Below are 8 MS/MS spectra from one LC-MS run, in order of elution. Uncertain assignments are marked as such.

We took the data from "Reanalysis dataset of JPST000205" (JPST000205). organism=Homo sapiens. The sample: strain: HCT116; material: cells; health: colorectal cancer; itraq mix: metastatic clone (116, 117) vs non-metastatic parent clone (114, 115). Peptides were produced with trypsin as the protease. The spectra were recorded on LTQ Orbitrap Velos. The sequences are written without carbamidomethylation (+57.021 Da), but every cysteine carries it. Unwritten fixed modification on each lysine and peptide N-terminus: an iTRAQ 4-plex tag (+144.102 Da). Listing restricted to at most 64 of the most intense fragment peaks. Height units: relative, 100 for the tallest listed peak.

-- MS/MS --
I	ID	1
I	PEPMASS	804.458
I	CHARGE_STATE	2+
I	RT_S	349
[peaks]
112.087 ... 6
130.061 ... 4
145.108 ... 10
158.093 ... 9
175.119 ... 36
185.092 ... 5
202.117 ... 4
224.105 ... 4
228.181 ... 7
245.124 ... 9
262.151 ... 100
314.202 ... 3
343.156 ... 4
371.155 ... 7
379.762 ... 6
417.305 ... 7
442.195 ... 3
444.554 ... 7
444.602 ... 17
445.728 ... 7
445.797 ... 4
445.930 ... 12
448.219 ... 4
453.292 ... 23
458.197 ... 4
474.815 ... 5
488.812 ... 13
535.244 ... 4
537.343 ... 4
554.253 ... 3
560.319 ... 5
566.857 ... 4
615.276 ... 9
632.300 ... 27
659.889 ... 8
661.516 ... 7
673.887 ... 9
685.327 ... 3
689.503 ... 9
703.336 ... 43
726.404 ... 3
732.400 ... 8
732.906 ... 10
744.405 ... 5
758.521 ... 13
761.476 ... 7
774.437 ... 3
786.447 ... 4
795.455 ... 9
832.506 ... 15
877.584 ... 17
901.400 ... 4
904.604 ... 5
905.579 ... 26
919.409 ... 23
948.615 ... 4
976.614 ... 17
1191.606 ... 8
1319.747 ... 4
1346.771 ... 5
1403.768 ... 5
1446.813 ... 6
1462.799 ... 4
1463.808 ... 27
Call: KKSEAPSGESR - 0.99
Explained peaks: imm R-NH3 = 112.087, cleaved tag = 145.108, y1-NH3 = 158.093, y1 = 175.119, internal PS = 185.092, y2-NH3 = 245.124, y2 = 262.151, internal PSGE = 371.155, b1 = 417.305, y4 = 448.219, b5^2 = 488.812, y5 = 535.244, b6^2 = 537.343, internal KSEA = 560.319, y6-NH3 = 615.276, y6 = 632.300, b9^2 = 673.887, y7-H2O = 685.327, b2 = 689.503, y7 = 703.336, b3-H2O = 758.521, prec-H2O^2 = 795.455, a4 = 877.584, y9-H2O = 901.400, b4 = 905.579, y9 = 919.409, a5 = 948.615, b5 = 976.614, y10 = 1191.606, b9 = 1346.771

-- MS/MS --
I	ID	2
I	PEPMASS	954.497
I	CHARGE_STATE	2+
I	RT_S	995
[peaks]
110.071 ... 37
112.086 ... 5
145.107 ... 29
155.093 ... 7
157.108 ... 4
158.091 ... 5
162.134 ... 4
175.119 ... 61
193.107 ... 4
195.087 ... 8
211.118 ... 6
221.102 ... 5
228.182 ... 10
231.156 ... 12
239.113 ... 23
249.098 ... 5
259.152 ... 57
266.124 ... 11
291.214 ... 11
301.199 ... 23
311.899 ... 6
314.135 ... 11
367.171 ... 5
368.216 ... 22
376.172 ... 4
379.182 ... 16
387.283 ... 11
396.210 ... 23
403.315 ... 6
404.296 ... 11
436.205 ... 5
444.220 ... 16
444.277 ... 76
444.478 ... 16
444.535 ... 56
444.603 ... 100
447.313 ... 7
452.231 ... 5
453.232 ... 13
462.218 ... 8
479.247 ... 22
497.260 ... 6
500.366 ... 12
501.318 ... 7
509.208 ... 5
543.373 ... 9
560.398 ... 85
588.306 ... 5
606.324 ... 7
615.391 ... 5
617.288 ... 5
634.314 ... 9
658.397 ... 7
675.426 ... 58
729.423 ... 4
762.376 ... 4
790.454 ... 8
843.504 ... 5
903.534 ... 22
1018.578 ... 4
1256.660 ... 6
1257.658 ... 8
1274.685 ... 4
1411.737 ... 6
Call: NHTHQQDIDDLKR - 0.99
Explained peaks: imm H = 110.071, imm R-NH3 = 112.086, cleaved tag = 145.107, y1-H2O = 157.108, y1-NH3 = 158.091, y1 = 175.119, internal HT-CO = 211.118, internal HT-H2O = 221.102, a1 = 231.156, internal HT = 239.113, b1 = 259.152, internal HQ = 266.124, internal THQ = 367.171, a2 = 368.216, internal HTH = 376.172, b2-NH3 = 379.182, b2 = 396.210, y2 = 447.313, b3-H2O = 479.247, b3 = 497.260, internal DLK = 501.318, internal HQQD = 509.208, y3-NH3 = 543.373, y3 = 560.398, a4 = 606.324, b9^2 = 617.288, b4 = 634.314, y4-NH3 = 658.397, y4 = 675.426, b5 = 762.376, y5 = 790.454, y6 = 903.534, y9-H2O = 1256.660, y9-NH3 = 1257.658, y9 = 1274.685, y10 = 1411.737

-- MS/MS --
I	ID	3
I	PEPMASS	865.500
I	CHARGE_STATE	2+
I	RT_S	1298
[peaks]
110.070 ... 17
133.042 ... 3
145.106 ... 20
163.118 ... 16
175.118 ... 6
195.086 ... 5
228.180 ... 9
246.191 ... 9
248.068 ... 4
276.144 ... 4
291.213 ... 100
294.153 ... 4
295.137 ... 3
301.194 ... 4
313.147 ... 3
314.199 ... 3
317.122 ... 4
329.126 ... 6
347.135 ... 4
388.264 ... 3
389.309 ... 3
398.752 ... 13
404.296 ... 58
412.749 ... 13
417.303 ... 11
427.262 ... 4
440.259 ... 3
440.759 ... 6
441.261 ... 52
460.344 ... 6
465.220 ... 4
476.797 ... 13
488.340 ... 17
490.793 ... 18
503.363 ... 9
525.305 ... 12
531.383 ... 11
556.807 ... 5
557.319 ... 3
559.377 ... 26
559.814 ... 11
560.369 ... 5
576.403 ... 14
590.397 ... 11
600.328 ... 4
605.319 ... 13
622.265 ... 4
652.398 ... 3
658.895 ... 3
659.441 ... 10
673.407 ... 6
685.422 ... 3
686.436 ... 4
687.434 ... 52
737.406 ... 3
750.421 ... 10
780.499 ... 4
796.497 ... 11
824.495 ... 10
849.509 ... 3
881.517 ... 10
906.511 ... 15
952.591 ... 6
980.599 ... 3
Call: KAAQHGVCSVLK - 0.99
Explained peaks: imm H = 110.070, imm C(cam) = 133.042, cleaved tag = 145.106, internal HG = 195.086, internal CS = 248.068, y1 = 291.213, internal HGV = 294.153, internal GVC = 317.122, internal VCS-H2O = 329.126, internal VCS = 347.135, a1 = 389.309, y2 = 404.296, b1 = 417.303, b6^2 = 441.261, a2 = 460.344, b2 = 488.340, b7^2 = 490.793, y3 = 503.363, a3 = 531.383, b3 = 559.377, y4 = 590.397, b9-H2O^2 = 605.319, a4 = 659.441, b4 = 687.434, y5 = 750.421, a5 = 796.497, b5 = 824.495, b6 = 881.517, y7 = 906.511

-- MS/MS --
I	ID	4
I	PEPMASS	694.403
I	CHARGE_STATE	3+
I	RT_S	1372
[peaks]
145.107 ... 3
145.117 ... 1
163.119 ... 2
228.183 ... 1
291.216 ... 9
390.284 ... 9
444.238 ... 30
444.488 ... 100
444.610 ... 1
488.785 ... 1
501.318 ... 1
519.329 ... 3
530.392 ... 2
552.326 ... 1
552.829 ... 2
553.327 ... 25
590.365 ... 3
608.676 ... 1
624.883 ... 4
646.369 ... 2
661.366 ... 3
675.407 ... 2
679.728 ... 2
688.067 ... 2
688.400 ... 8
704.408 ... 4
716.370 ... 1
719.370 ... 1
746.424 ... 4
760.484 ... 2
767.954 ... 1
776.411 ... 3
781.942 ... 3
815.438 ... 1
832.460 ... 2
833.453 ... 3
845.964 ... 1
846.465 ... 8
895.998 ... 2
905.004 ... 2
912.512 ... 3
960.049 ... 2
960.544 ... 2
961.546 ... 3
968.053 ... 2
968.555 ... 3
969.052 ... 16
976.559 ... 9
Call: LKTETDKENAEVK - 0.99
Explained peaks: cleaved tag = 145.107, y1 = 291.216, y2 = 390.284, b6^2 = 488.785, y3-H2O = 501.318, y3 = 519.329, b2 = 530.392, y7^2 = 553.327, y4 = 590.365, y12^3 = 608.676, b7^2 = 624.883, y9^2 = 661.366, prec-H2O^3 = 688.400, y5 = 704.408, b9^2 = 746.424, b4 = 760.484, y11^2 = 776.411, b10^2 = 781.942, y6-H2O = 815.438, y6 = 833.453, b11^2 = 846.465, b12^2 = 895.998, y12^2 = 912.512, b6 = 976.559

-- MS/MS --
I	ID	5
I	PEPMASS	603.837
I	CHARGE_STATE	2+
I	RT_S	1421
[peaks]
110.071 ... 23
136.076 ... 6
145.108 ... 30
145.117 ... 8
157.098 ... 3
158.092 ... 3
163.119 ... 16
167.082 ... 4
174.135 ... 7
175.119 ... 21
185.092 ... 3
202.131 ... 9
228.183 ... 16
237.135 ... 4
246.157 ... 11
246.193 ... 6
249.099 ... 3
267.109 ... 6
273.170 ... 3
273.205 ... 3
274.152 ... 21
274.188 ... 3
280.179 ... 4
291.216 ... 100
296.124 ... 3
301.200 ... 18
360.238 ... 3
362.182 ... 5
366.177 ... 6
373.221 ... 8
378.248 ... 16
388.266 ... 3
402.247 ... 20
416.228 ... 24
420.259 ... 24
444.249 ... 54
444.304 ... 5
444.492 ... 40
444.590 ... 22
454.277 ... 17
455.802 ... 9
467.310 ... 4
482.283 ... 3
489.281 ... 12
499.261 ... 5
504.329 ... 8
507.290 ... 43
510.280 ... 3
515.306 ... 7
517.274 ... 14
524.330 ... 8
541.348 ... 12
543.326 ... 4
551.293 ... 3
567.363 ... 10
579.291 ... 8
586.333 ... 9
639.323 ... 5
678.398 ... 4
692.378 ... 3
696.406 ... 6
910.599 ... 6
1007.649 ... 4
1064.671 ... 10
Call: GVDYIHSK - 0.98
Explained peaks: imm H = 110.071, imm Y = 136.076, cleaved tag = 145.108, a1 = 174.135, b1 = 202.131, a2 = 273.205, y1-NH3 = 274.188, y1 = 291.216, b2 = 301.200, y2-H2O = 360.238, y2 = 378.248, b3 = 416.228, y3 = 515.306, a4 = 551.293, b4 = 579.291, b5 = 692.378

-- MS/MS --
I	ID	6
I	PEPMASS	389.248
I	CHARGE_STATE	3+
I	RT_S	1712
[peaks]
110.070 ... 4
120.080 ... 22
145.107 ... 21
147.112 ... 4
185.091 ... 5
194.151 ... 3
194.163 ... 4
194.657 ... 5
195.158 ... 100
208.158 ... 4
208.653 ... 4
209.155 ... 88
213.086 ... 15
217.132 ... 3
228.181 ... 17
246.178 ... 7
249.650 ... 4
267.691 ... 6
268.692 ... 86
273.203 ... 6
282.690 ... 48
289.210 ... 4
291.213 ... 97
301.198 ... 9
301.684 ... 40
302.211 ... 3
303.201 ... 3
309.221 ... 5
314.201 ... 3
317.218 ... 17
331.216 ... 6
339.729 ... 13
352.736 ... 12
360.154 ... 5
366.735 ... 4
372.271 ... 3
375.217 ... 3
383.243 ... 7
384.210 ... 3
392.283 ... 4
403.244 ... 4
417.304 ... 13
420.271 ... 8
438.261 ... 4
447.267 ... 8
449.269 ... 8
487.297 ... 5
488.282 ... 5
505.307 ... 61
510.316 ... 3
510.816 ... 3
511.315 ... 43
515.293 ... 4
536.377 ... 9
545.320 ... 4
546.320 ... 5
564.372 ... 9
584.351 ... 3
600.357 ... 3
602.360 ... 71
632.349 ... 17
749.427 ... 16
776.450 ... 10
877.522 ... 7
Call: KAGGSSVK - 0.65; else KNGSTVK - 0.15; else KQGVSSK - 0.10
Explained peaks (first sequence): cleaved tag = 145.107, b1^2 = 209.155, y1-H2O = 273.203, y1 = 291.213, y2-H2O = 372.271, y7^2 = 375.217, prec-H2O^3 = 383.243, b1 = 417.304, b7^2 = 438.261, y7 = 749.427, b6 = 776.450

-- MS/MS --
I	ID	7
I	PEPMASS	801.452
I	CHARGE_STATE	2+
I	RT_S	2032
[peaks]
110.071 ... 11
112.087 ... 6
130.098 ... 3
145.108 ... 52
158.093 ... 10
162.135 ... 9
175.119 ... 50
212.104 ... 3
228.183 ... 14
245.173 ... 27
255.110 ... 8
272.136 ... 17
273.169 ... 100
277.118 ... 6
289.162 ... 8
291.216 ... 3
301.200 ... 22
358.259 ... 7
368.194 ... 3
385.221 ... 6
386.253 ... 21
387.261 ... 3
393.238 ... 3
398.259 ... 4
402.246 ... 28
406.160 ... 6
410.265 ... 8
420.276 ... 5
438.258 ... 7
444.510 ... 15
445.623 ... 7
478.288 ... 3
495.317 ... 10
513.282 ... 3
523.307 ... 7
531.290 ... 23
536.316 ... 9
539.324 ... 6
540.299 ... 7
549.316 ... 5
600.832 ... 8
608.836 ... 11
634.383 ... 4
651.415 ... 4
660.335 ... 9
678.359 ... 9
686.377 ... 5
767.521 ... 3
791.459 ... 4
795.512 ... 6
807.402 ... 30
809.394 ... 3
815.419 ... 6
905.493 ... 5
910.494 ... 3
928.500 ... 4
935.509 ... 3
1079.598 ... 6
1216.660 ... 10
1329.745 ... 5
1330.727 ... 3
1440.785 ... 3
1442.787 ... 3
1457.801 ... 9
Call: QIHKFEELNR - 0.99
Explained peaks: imm H = 110.071, imm R-NH3 = 112.087, cleaved tag = 145.108, y1-NH3 = 158.093, y1 = 175.119, a1 = 245.173, y2-NH3 = 272.136, b1 = 273.169, internal FE = 277.118, y2 = 289.162, a2 = 358.259, y3-NH3 = 385.221, b2 = 386.253, b2 M+1 = 387.261, y3 = 402.246, internal FEE = 406.160, internal HK = 410.265, internal KF = 420.276, a3 = 495.317, y4-H2O = 513.282, b3 = 523.307, y4 = 531.290, b6^2 = 536.316, y7^2 = 540.299, internal KFE = 549.316, b7^2 = 600.832, y8^2 = 608.836, y5 = 660.335, internal KFEE = 678.359, internal HKFE = 686.377, a4 = 767.521, b4 = 795.512, y6 = 807.402, y7 = 1079.598, y8 = 1216.660, y9 = 1329.745, y9 M+1 = 1330.727

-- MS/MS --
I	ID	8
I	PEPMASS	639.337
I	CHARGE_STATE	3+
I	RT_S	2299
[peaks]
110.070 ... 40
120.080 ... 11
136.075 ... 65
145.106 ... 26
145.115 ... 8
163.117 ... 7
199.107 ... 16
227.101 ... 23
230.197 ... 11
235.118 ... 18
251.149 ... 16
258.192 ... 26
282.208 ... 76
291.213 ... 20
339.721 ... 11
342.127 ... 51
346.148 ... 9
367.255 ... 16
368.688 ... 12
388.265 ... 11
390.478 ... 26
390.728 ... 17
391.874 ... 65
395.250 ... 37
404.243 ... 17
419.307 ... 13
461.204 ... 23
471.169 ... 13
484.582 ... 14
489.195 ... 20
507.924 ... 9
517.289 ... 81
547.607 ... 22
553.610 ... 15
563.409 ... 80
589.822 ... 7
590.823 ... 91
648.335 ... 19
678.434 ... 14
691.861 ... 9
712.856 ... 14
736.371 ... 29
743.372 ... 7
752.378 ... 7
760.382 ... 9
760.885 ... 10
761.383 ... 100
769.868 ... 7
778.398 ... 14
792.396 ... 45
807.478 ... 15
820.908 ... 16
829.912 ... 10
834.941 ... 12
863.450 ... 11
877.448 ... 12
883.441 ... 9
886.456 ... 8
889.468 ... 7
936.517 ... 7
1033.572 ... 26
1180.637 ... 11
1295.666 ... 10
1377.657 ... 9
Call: LHPEDFPEEDKK - 0.99
Explained peaks: imm H = 110.070, imm F = 120.080, cleaved tag = 145.106, internal PE-CO = 199.107, internal PE = 227.101, a1 = 230.197, internal HP = 235.118, b1 = 258.192, y2^2 = 282.208, y1 = 291.213, y3^2 = 339.721, internal PED = 342.127, a2 = 367.255, b5^2 = 368.688, b2 = 395.250, y4^2 = 404.243, internal PEED = 471.169, internal PEDF = 489.195, y10^3 = 507.924, y6^2 = 517.289, y11^3 = 553.610, y2 = 563.409, y7^2 = 590.823, y8^2 = 648.335, y3 = 678.434, y9^2 = 712.856, b5 = 736.371, internal PEEDK = 743.372, y10-H2O^2 = 752.378, y10^2 = 761.383, y4 = 807.478, y11-H2O^2 = 820.908, y11^2 = 829.912, b6 = 883.441, y5 = 936.517, y6 = 1033.572, y7 = 1180.637, y8 = 1295.666